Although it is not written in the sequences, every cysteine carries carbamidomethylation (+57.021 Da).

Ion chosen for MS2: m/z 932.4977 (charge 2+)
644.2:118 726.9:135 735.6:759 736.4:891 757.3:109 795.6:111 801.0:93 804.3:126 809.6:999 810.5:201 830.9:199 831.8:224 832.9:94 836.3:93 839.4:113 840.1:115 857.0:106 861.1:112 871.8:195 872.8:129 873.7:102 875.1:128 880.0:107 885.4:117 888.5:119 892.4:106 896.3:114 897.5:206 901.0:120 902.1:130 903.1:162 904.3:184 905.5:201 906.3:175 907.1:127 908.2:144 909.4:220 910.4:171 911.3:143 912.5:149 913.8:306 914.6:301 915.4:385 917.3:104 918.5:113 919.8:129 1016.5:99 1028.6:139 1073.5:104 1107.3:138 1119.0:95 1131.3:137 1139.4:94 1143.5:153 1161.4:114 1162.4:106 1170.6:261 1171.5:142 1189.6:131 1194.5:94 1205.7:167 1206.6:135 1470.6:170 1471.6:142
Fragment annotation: y6 at 644.2, y7 +I at 757.3, y10 +TGI at 1028.6, y11 +N[Deamidated] at 1143.5, y14 +PET at 1470.6, y14 2+ at 735.6, y15 2+ +F at 809.6, b7 at 836.3, y14 iso1 at 1471.6
Best candidate: FVFPETN[Deamidated]TGIIVLAEGR
Match probability: 0.30

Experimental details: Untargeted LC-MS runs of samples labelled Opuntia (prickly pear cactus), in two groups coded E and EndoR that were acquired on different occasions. Enzyme: trypsin. Fragmentation = CID. Fragment tolerance: 0.5 m/z.